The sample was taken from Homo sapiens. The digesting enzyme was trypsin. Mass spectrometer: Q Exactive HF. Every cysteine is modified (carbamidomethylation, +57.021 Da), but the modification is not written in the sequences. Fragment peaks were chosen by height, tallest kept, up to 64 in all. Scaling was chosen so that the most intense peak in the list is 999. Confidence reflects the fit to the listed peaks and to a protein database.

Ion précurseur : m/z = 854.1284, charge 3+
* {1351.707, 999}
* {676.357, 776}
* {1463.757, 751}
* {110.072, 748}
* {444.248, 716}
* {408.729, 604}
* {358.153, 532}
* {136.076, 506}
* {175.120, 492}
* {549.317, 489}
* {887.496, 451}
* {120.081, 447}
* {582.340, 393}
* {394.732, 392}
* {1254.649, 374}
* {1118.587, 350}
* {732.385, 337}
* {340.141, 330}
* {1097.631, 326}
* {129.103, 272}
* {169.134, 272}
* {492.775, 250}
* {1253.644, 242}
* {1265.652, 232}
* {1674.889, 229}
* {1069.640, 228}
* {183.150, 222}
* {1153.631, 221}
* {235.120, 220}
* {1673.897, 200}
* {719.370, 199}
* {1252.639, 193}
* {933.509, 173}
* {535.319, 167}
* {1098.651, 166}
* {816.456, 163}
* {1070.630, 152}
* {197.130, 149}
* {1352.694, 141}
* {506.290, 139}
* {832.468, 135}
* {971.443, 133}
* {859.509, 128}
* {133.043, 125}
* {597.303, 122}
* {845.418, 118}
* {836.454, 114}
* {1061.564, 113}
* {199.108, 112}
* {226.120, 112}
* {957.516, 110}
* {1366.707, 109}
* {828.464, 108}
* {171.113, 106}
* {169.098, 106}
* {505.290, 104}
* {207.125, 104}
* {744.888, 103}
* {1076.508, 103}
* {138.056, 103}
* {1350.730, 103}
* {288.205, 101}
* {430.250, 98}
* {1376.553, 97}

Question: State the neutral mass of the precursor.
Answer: That works out to 2559.363 Da: (m/z − 1.00728) × 3.

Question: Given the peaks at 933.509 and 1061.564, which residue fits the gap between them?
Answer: Taking the difference yields 128.055, in agreement with glutamine (Q), residue mass 128.059.

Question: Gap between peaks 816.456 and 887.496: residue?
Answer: The gap equals 71.040 and corresponds to alanine (A), which has a residue mass of 71.037.

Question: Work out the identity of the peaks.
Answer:
ion	m/z
y1	175.12
y6	719.37
y7	832.47
y8	933.51
y9	1061.56
y10	1118.59
y11	1265.65
y12	1366.71
y13	1463.76
y13²⁺	732.39
y15	1673.90
b5	582.34
b7	816.46
b7²⁺	408.73
b8	887.50
b8²⁺	444.25
b9²⁺	492.78
b10	1097.63
b10²⁺	549.32
a10	1069.64
AP internal	169.10
VP-CO internal	169.13
PT-CO internal	171.11
VP internal	197.13
PT internal	199.11
PH-CO internal	207.13
QP internal	226.12
PH internal	235.12
H immonium	110.07
F immonium	120.08
y15 13C	1674.89

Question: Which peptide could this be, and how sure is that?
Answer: RVPTQPHAPIPTFGQTIQTTVDR (0.99)

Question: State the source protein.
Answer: Laminin subunit alpha-3 (LAMA3, Q16787), residues 2610 to 2632.

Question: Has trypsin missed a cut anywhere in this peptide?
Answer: No cut occurred after R1, so the count is 1.

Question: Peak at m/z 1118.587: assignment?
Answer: At m/z 1118.587: y10, corresponding to the last 10 residues (GQTIQTTVDR), charge 1+.

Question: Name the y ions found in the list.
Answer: y1, y6, y7, y8, y9, y10, y11, y12, y13 and y15.